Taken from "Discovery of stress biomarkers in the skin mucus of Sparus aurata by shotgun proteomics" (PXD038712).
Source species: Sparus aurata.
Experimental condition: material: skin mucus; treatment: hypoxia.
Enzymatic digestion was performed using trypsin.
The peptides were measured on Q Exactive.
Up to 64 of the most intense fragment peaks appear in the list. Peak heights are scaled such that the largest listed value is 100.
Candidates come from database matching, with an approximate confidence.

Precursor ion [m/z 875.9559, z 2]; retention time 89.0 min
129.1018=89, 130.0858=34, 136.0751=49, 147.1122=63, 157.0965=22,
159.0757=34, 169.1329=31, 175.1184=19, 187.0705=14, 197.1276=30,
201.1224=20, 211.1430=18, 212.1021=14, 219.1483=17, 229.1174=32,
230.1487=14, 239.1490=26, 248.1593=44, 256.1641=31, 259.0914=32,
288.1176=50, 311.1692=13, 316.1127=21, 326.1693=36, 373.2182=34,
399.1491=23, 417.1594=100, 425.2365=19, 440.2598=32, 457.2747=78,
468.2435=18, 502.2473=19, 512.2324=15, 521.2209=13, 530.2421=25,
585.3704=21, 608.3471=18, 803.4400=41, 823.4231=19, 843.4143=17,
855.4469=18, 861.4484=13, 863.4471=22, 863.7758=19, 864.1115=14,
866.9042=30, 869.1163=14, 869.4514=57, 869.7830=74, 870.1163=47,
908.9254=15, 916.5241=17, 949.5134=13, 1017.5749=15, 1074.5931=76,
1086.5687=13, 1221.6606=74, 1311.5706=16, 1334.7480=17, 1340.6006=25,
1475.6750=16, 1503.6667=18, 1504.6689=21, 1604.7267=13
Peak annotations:
147.1122: y1
457.2747: y4
585.3704: y5
803.4400: y7
916.5241: y8
1017.5749: y9
1074.5931: y10
1221.6606: y11
1334.7480: y12
159.0757: b2
288.1176: b3
417.1594: b4
530.2421: b5
129.1018: y1-18
130.0858: y1-17
399.1491: b4-18
512.2324: b5-18
502.2473: a5
311.1692: internal-PNV
316.1127: internal-GEE
Best match: TGEEIFGTISMKPNVK
ID confidence: 0.99
Alternatives: none in contention
Molecular formula: C77H127N19O25S | Monoisotopic mass: 1749.8971 Da | Intensity explained: 43% | Backbone bonds with an ion: 11 of 15 | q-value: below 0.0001 | From protein: type I protein arginine methyltransferase (PRMT1, A0A671YFH5) | Species: Sparus aurata | Measured neutral mass: 1749.897 Da | Order taken from the database: T1-G2, S10-M11, P13-V15